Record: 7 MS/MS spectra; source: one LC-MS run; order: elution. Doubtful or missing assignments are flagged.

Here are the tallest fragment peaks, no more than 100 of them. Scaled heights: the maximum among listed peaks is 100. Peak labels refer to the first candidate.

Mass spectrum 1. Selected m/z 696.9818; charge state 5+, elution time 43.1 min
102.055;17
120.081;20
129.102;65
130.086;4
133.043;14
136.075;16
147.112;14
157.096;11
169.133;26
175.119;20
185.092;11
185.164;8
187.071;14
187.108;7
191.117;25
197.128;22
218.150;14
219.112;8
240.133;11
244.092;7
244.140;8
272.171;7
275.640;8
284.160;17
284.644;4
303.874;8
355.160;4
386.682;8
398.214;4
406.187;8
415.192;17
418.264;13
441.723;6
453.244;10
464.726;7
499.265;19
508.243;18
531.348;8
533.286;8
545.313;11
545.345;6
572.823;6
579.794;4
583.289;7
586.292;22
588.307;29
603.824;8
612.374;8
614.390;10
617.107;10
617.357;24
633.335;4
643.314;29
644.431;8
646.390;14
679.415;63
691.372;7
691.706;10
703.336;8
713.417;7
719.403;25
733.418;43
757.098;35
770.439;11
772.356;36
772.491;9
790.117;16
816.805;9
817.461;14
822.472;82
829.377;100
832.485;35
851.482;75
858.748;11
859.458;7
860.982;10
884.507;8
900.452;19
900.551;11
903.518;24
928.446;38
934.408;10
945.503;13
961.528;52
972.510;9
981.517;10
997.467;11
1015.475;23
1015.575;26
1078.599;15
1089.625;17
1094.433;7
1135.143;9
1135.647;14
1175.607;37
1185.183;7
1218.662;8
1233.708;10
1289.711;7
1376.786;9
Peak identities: y1 (175.119), y6 (646.390), y7 (733.418), y8 (832.485), y9 (961.528), y10 (1089.625), y10 2+ (545.313), y11 (1218.662), y12 (1289.711), y20 2+ (1078.599), y20 3+ (719.403), y21 2+ (1135.143), y21 3+ (757.098), y22 3+ (790.117), y23 3+ (822.472), y24 3+ (851.482), y25 3+ (884.507), y26 3+ (903.518), b2 (244.140), b4 (398.214), b5 (499.265), b6 (586.292), b7 (643.314), b8 (772.356), b8 2+ (386.682), b9 (829.377), b9 2+ (415.192), b10 (928.446), b10 2+ (464.726), b11 (1015.475), b11 2+ (508.243), b28 3+ (945.503), b6-H2O 2+ (284.644), b9-H2O 2+ (406.187), b11-H2O (997.467), a10 (900.452), GV-CO internal (129.102), GV internal (157.096), PV-CO internal (169.133), SP internal (185.092), GE internal (187.071), VS internal (187.108), PV internal (197.128), GEG internal (244.092), VSP internal (284.160), immonium E (102.055), y21 2+ iso1 (1135.647)
Sequence: RSPGTSGEGVSPVITVRPVNVTAEKEVSTGTVLR with an M+1 precursor
How sure: secure, 99%
Could also be: none in contention
Monoisotopic mass: 3478.8744 Da | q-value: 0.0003 | Order not fixed by the main ion series: R1-S2, P3-G4, T15-T22, T29-L33

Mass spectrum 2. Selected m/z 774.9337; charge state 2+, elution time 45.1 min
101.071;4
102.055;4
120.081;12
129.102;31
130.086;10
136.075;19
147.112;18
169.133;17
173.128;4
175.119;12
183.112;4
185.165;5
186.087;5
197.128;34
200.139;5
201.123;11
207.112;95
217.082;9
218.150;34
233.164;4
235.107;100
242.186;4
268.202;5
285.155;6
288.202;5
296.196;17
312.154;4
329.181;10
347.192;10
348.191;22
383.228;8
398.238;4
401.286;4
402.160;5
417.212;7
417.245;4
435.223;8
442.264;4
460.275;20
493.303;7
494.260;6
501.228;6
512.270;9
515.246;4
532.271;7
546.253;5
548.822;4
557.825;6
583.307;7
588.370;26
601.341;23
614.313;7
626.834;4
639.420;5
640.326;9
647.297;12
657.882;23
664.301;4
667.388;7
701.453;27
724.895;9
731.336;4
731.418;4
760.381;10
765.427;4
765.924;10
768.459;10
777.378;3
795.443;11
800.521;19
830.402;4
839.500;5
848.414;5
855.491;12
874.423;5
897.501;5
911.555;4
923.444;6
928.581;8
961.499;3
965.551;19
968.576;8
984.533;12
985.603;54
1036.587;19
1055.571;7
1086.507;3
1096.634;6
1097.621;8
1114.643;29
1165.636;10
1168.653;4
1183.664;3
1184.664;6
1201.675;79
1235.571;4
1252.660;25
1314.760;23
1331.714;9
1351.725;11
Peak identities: y1 (147.112), y2 (218.150), y3 (347.192), y4 (460.275), y5 (588.370), y6 (701.453), y7 (800.521), y8 (928.581), y9 (985.603), y9 2+ (493.303), y10 (1114.643), y10 2+ (557.825), y11 (1201.675), y11 2+ (601.341), y12 (1314.760), y12 2+ (657.882), y13 2+ (731.418), b2 (235.107), b3 (348.191), b4 (435.223), b8 (848.414), b9 (961.499), b12 (1331.714), y1-H2O (129.102), y1-NH3 (130.086), y2-H2O (200.139), y2-NH3 (201.123), y3-H2O (329.181), y4-H2O (442.264), y8-NH3 (911.555), y9-NH3 (968.576), y10-H2O (1096.634), y10-NH3 (1097.621), y10-H2O 2+ (548.822), y11-H2O (1183.664), b4-H2O (417.212), b5-H2O (546.253), b7-H2O (731.336), b8-H2O (830.402), b11-H2O (1184.664), a2 (207.112), prec-H2O 2+ (765.924), GQ internal (186.087), SQ[Deamidated] internal (217.082), LK internal (242.186), GQV internal (285.155), GQVL internal (398.238), SQ[Deamidated]GQ internal (402.160), immonium Q (101.071), immonium E (102.055), immonium F (120.081)
Sequence: SFLSQ[Deamidated]GQVLKLEAK
How sure: secure, 99%
Could also be: none in contention
Monoisotopic mass: 1547.8559 Da | Mass error: -2.0 ppm | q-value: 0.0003 | Order not fixed by the main ion series: none

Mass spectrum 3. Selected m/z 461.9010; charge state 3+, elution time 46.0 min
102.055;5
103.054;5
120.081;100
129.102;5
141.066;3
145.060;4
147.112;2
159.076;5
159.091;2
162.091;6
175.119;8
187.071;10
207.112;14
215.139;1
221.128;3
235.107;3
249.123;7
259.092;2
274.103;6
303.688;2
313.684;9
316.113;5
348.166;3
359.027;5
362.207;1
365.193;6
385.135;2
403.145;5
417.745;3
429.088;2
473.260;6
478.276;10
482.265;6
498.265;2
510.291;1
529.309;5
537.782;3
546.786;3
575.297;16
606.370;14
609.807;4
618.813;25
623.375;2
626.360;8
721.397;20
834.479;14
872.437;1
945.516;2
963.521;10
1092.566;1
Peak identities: y1 (175.119), y2 (365.193), y3 (478.276), y4 (606.370), y4 2+ (303.688), y5 (721.397), y6 (834.479), y6 2+ (417.745), y7 (963.521), y7 2+ (482.265), y8 (1092.566), y8 2+ (546.786), y9 2+ (575.297), y10 2+ (618.813), b2 (235.107), y2-NH3 (348.166), y7-H2O (945.516), y7-H2O 2+ (473.260), y8-H2O 2+ (537.782), y10-H2O 2+ (609.807), a2 (207.112), SG internal (145.060), GE-CO internal (159.076), GE internal (187.071), EE internal (259.092), SGE internal (274.103), GEE internal (316.113), SGEE internal (403.145), immonium E (102.055), immonium F (120.081), immonium W (159.091)
Sequence: FSGEELDKLW[Trp->Kynurenin]R
How sure: probable, 90%
Could also be: none in contention
Monoisotopic mass: 1382.6830 Da | Mass error: -1.3 ppm | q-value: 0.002 | Order not fixed by the main ion series: none

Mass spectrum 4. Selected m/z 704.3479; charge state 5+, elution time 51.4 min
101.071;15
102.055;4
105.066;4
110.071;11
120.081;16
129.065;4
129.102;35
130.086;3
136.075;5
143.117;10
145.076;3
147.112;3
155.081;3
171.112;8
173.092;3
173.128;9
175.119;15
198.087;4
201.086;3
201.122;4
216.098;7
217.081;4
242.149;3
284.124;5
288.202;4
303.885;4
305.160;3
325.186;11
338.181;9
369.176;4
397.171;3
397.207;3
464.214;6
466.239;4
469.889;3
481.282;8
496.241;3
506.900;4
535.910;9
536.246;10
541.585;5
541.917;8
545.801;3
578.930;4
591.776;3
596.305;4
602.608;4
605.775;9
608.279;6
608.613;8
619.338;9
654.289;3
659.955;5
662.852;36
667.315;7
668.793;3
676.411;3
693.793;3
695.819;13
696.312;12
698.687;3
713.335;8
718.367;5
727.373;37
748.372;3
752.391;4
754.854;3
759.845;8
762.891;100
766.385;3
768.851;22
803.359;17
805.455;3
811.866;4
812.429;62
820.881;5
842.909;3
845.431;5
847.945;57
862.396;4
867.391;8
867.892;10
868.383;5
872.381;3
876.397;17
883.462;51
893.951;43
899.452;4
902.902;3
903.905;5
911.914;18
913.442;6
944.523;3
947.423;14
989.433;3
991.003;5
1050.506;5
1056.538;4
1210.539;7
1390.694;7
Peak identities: y1 (175.119), y5 (676.411), y6 (805.455), y7 2+ (481.282), y8 2+ (545.801), y9 2+ (619.338), y10 2+ (662.852), y11 2+ (727.373), y12 2+ (762.891), y13 2+ (812.429), y14 2+ (847.945), y15 2+ (883.462), y17 2+ (991.003), b2 (201.122), b3 (338.181), b4 (466.239), b6 (667.315), b7 (766.385), b8 (913.442), b9 (1050.506), b10 (1210.539), b10 2+ (605.775), b13 2+ (768.851), b14 3+ (541.917), b15 2+ (876.397), b16 2+ (911.914), b16 3+ (608.279), y2-NH3 (305.160), y7-NH3 (944.523), y11-H2O 2+ (718.367), b7-H2O (748.372), b12-H2O 2+ (695.819), b12-NH3 2+ (696.312), b13-H2O 2+ (759.845), b14-H2O 2+ (803.359), b15-H2O 2+ (867.391), b15-NH3 2+ (867.892), b16-H2O 2+ (902.902), a2 (173.128), AV-CO internal (143.117), AV internal (171.112), AE-CO internal (173.092), QS-H2O internal (198.087), AE internal (201.086), QS internal (216.098), ES internal (217.081), QL internal (242.149), immonium Q (101.071), immonium E (102.055), immonium H (110.071), immonium F (120.081), b16 3+ iso1 (608.613)
Sequence: TVHQNSVFHC[Carbamidomethyl]PTQSQAAVAESFEREQLLFR with an M+1 precursor
How sure: secure, 99%
Could also be: none in contention
Monoisotopic mass: 3515.7004 Da | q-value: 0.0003 | Order not fixed by the main ion series: T1-V2, N5-S6, P11-Q13, Q26-F29

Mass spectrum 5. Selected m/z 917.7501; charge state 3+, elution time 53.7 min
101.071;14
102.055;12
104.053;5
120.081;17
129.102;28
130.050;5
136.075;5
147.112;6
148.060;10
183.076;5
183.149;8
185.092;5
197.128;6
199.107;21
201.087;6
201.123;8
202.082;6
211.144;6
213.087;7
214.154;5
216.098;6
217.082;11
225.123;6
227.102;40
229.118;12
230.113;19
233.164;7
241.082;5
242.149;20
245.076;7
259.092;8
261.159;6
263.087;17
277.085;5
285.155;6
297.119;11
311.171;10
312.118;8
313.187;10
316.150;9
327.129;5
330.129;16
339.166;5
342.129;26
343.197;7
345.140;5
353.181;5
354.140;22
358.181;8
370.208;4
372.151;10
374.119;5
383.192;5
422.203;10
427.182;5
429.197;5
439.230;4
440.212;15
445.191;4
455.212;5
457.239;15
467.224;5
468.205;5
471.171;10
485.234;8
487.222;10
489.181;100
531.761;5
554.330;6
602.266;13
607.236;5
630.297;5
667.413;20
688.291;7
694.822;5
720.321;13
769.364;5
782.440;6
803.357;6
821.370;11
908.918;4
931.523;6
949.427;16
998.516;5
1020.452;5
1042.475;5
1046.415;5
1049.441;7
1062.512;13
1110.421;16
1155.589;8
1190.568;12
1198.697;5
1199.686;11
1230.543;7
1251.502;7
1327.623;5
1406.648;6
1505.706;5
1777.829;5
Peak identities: y1 (148.060), y2 (263.087), y4 (489.181), y5 (602.266), y10 (1155.589), b2 (201.087), b4 (372.151), b5 (485.234), y1-H2O (130.050), y2-H2O (245.076), y3-H2O (374.119), y4-H2O (471.171), b2-H2O (183.076), b3-H2O (297.119), b4-H2O (354.140), b5-H2O (467.224), b5-NH3 (468.205), a1 (102.055), a5 (457.239), NGL internal (285.155), PSK internal (313.187), PED internal (342.129), PIM[Oxidation] internal (358.181), LPED internal (455.212), PIM[Oxidation]E internal (487.222), PSKIQ internal (554.330), PSKIQL internal (667.413), immonium Q (101.071), immonium M (104.053), immonium F (120.081)
Sequence: EANGLPIM[Oxidation]ESNC[Carbamidomethyl]FDPSKIQLPEDE with an M+2 precursor
How sure: probable, 85%
Could also be: none in contention
Monoisotopic mass: 2748.2259 Da | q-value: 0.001 | Order not fixed by the main ion series: E1-A2, N3-G4, P6-D14, P15-Q19, P21-E22

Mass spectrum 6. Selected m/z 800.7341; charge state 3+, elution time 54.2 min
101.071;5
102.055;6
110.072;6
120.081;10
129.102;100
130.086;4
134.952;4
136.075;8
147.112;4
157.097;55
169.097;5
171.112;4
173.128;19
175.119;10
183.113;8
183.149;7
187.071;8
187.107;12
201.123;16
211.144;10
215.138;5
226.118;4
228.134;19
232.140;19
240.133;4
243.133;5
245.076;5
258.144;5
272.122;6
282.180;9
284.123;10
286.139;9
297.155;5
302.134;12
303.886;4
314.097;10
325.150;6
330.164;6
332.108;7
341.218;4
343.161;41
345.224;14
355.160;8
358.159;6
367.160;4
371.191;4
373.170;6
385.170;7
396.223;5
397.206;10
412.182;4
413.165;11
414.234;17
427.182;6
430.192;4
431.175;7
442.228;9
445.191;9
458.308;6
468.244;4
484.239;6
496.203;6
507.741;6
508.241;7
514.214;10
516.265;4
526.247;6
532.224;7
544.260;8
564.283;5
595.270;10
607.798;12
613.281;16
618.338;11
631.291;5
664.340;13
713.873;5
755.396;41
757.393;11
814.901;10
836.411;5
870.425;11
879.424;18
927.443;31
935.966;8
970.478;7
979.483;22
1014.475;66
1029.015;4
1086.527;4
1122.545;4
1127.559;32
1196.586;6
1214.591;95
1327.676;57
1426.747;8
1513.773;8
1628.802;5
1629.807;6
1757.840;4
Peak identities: y1 (147.112), y5 (595.270), y9 (1127.559), y9 2+ (564.283), y10 (1214.591), y10 2+ (607.798), y11 (1327.676), y11 2+ (664.340), b3 2+ (157.097), y1-H2O (129.102), y1-NH3 (130.086), y2-H2O (258.144), y10-H2O (1196.586), b18-NH3 2+ (979.483), immonium Q (101.071), immonium E (102.055), immonium Y (136.075)
Sequence: KPSMPNVSNDLSQKLYATM[Oxidation]EK with an M+3 precursor
How sure: uncertain, 55%
Could also be: none in contention

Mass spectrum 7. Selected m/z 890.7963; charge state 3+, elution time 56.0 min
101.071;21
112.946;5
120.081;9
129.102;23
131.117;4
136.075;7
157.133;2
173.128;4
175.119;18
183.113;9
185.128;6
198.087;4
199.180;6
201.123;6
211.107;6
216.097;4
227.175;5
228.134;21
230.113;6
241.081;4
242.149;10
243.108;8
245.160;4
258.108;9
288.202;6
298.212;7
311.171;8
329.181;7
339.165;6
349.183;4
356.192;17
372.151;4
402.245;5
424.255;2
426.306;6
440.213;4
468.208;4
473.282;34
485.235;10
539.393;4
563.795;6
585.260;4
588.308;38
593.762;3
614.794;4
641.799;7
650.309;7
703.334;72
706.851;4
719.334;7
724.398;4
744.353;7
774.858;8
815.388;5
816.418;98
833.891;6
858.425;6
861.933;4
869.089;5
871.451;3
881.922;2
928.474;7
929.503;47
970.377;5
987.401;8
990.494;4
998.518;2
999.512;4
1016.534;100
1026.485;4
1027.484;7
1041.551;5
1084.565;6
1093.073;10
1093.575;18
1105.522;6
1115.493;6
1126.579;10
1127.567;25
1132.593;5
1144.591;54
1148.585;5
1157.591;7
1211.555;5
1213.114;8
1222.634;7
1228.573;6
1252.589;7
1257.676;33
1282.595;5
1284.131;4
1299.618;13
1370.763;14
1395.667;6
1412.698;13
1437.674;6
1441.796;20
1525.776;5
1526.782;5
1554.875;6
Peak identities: y1 (175.119), y2 (288.202), y3 (402.245), y4 (473.282), y5 (588.308), y6 (703.334), y7 (816.418), y8 (929.503), y9 (1016.534), y10 (1144.591), y11 (1257.676), y12 (1370.763), y13 (1441.796), y14 (1554.875), y20 2+ (1093.073), y21 2+ (1157.591), b2 (228.134), b3 (356.192), b4 (485.235), b9 (987.401), b10 (1115.493), b11 (1228.573), b11 2+ (614.794), b12 (1299.618), b12 2+ (650.309), b13 (1412.698), b13 2+ (706.851), b14 (1525.776), y9-H2O (998.518), y9-NH3 (999.512), y10-H2O (1126.579), y10-NH3 (1127.567), y10-H2O 2+ (563.795), y20-NH3 2+ (1084.565), y21-H2O 2+ (1148.585), y22-NH3 2+ (1213.114), b2-NH3 (211.107), b3-NH3 (339.165), b4-NH3 (468.208), b9-NH3 (970.377), b11-NH3 (1211.555), b12-NH3 (1282.595), b12-NH3 2+ (641.799), b13-NH3 (1395.667), b16-H2O 2+ (861.933), IA-CO internal (157.133), SL-CO internal (173.128), SL-H2O internal (183.113), IA internal (185.128), QS-H2O internal (198.087), LL-CO internal (199.180), SL internal (201.123), QS internal (216.097), LL internal (227.175), QE-CO internal (230.113), LQ internal (242.149), NQ internal (243.108), QE internal (258.108), IAL internal (298.212), LQS-H2O internal (311.171), LQS internal (329.181), NQE internal (372.151), KIAL internal (426.306), immonium Q (101.071), y20 2+ iso1 (1093.575), b14 iso1 (1526.782)
Sequence: LNQEGSDNEKIALLQSLLDDANLR with an M+1 precursor
How sure: secure, 99%
Could also be: none in contention
Monoisotopic mass: 2668.3668 Da | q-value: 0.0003 | Order not fixed by the main ion series: L1-N2, G5-E9

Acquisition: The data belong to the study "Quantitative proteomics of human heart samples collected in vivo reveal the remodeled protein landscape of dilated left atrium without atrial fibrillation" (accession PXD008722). Taxon: Homo sapiens. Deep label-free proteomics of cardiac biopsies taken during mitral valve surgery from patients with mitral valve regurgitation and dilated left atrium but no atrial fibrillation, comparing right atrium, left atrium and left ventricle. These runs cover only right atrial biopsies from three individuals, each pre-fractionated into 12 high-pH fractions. Sample details: material: right atrium biopsy; clinical group: mitral valve regurgitation; fraction: 12. Proteolytic enzyme: trypsin. Mass spectrometer Q Exactive, fragmentation HCD.